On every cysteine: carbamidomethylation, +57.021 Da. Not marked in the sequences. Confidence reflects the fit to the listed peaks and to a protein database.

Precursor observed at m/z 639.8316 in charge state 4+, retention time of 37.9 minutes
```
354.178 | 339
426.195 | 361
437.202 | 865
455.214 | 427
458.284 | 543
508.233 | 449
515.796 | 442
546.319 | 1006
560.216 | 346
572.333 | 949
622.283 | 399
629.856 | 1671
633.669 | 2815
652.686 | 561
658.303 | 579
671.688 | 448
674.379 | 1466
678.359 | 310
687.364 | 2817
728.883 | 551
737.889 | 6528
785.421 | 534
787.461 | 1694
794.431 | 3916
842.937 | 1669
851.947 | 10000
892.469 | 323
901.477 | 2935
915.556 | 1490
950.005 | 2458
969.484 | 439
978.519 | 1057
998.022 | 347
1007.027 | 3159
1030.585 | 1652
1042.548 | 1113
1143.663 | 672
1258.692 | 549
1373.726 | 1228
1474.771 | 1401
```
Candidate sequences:
  ELETAGGPVDLTDDLDKLQGKWR [firm, 99%]
Formula: C111H178N30O39
Calculated mass: 2555.2867 Da
Measured neutral mass: 2555.297 Da
Peak identities:
455.214  b4-H2O
458.284  y7 2+
515.796  y8 2+
546.319  y4
572.333  y9 2+
629.856  y10 2+
633.669  y16 3+
652.686  y17 3+
658.303  b7
671.688  y18 3+
674.379  y5
678.359  y11-H2O 2+
687.364  y11 2+
728.883  y12-H2O 2+
737.889  y12 2+
785.421  y13-H2O 2+
787.461  y6
794.431  y13 2+
842.937  y14-H2O 2+
851.947  y14 2+
892.469  y15-H2O 2+
901.477  y15 2+
915.556  y7
950.005  y16 2+
978.519  y17 2+
998.022  y18-H2O 2+
1007.027  y18 2+
1030.585  y8
1042.548  y19 2+
1143.663  y9
1258.692  y10
1373.726  y11
1474.771  y12

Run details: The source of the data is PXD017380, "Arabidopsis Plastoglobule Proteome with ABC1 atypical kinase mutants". The specimen is from Arabidopsis thaliana. Proteins were digested with trypsin. Spectrometer: Q Exactive.